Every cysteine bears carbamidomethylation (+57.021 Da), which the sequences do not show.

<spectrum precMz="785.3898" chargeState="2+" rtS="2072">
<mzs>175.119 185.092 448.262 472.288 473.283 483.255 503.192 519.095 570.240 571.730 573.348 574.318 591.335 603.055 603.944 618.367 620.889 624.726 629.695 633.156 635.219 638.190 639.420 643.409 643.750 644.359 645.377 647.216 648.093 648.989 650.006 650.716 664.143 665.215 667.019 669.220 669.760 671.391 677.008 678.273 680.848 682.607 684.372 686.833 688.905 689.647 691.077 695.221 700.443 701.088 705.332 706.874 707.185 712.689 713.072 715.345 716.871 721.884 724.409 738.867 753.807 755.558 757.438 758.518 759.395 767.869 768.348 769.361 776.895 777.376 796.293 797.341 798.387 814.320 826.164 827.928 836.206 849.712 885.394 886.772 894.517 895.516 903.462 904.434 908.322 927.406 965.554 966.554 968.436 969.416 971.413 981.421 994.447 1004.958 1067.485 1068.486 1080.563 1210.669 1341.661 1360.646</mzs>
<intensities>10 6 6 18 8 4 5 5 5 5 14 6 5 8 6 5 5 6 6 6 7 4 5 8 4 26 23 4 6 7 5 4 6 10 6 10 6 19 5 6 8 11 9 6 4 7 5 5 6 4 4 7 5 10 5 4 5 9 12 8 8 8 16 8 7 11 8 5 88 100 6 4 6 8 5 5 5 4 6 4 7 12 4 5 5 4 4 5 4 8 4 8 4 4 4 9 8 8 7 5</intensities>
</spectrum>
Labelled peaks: 175.12 [y1 +R]; 472.29 [y4 +PSL]; 894.52 [y8]; 965.55 [y9 +A]; 796.29 [b7-17]
Candidate peptides:
1) QTMEDAHIATPSLR (confidence 90%)
Monoisotopic mass: 1568.7617 Da | Mass error: +2.1 ppm | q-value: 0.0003 | Source protein: protein-serine/threonine phosphatase (TGME49_232340, S8F5Y7) | Location: 37-50 | Protein's organism: Toxoplasma gondii | Neutral mass: 1568.765 Da | Order not shown by the fragments: Q1-D5, H7-T10, P11-L13

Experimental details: Origin (species): Toxoplasma gondii ME49. Experimental condition: extract: streptavidin enrichment of biotinylated proteins, in-gel tryptic digest. Proteolytic enzyme: trypsin.